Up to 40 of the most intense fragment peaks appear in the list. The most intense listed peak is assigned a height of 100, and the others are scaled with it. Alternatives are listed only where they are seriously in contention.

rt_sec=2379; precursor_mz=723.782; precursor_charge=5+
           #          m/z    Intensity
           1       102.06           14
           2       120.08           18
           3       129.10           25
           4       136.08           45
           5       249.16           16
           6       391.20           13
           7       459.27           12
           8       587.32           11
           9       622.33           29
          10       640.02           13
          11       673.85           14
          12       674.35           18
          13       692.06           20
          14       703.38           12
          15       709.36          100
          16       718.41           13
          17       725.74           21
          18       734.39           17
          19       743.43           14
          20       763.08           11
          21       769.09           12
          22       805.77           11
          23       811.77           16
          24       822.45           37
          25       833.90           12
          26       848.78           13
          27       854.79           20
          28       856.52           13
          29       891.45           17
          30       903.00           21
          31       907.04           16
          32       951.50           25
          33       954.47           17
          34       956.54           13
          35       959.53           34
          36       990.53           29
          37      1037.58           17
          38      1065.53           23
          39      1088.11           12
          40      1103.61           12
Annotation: 903.00: y15 2+ | 959.53: y16 2+ +L | 640.02: y16 3+ | 1037.58: y18 2+ +GV | 692.06: y18 3+ | 1088.11: y19 2+ +T | 725.74: y19 3+ | 811.77: y21 3+ +EE | 854.79: y22 3+ +E | 391.20: b3 +LYN | 587.32: b5 +PV | 734.39: b6 +F | 954.47: b8 +YG | 129.10: y1-H2O | 249.16: a2 | 102.06: imm. E | 120.08: imm. F | 136.08: imm. Y
Proposed sequence: LYNPVFYGVEEETGVLNYDKIQEIATKEKPK
Certainty: 0.90
Also possible: n/a
Calculated mass: 3613.8556 Da
Explained intensity: 43%
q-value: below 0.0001
Protein: Serine hydroxymethyltransferase (glyA, F0R9X8)
Location: 131-161
Taxon: Cellulophaga lytica
Order not shown by the fragments: L1-N3, P4-V5, Y7-G8, G14-V15, N17-K31
Probably mixed in: FKAEQVSTVLNEISYQVGR (3+), giving 459.27: y4 | 622.33: y5 | 703.38: b6 | 709.36: y6 | 822.45: y7 | 990.53: b9 | 1065.53: y9 | 1103.61: b10

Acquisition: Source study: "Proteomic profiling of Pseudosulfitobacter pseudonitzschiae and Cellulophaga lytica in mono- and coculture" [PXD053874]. The study covers Cellulophaga lytica and Pseudosulfitobacter pseudonitzschiae. Digestion was done with trypsin. The instrument was Orbitrap Exploris 480, and the fragmentation method was HCD.